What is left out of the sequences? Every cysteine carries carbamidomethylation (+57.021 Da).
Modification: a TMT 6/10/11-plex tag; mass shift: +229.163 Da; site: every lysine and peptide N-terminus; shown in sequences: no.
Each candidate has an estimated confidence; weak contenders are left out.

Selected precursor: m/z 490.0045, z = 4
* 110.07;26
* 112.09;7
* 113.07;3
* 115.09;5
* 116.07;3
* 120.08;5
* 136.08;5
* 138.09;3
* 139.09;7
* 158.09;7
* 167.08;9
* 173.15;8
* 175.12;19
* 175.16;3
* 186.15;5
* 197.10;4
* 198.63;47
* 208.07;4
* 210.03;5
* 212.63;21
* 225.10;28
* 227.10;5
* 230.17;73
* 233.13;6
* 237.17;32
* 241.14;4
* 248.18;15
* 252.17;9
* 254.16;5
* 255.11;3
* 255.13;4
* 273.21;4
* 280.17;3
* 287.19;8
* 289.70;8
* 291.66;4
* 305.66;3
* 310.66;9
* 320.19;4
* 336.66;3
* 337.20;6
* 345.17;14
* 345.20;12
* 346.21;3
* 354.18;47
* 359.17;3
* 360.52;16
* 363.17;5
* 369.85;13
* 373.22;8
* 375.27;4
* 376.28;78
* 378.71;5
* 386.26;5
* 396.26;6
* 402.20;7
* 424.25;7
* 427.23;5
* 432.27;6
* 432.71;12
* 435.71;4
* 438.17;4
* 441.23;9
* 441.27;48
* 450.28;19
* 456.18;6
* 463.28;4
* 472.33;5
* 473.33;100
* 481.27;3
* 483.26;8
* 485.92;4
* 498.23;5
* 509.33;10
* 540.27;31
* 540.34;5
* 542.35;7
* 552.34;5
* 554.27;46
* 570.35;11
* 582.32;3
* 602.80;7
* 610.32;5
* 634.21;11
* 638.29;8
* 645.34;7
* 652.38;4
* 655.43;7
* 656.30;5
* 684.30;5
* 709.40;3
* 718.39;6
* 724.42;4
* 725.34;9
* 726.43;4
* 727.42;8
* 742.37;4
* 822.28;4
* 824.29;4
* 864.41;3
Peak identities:
376.28	y1+ +K
473.33	y2+ +P
237.17	y2++
287.19	b1+ +G
424.25	b2+ +H
212.63	b2++
481.27	b3+ +G
241.14	b3++
610.32	b4+ +E
305.66	b4++
725.34	b5+ +D
363.17	b5++
441.23	b6++ +R
554.27	b8++ +PE
369.85	b8+++
602.80	b9++ +P
402.20	b9+++
542.35	y3-H3PO4+
655.43	y4-H3PO4+
718.39	y11-H3PO4++
864.41	b6-NH3+
432.71	b6-NH3++
396.26	a2+
582.32	a4+
227.10	internal PE
254.16	internal RP
498.23	internal EDRP
110.07	imm. H
112.09	imm. R-NH3
230.17	tag ion
Sequence: GHGEDRPEPLS[+79.9663]PK (secure)
Modifications: phosphorylation on S11 | Chemical formula: C76[13C]8H136N21[15N]2O28P | Calculated monoisotopic mass: 1955.9872 Da | Explained intensity: 46% | Backbone bonds with an ion: 10 of 12 | Protein: Opioid growth factor receptor (OGFR, Q9NZT2) | Taxon: Homo sapiens | Specificity: one end was not made by the enzyme

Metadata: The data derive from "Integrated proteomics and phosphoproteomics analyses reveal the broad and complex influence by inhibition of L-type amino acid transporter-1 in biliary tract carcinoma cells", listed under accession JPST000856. Material from Homo sapiens was analysed. The sample: strain: HuCCT1; material: biliary tract cancer cells; extract: IMAC phosphopeptide enrichment. The enzyme used for digestion was trypsin. Analysis was carried out on Q Exactive.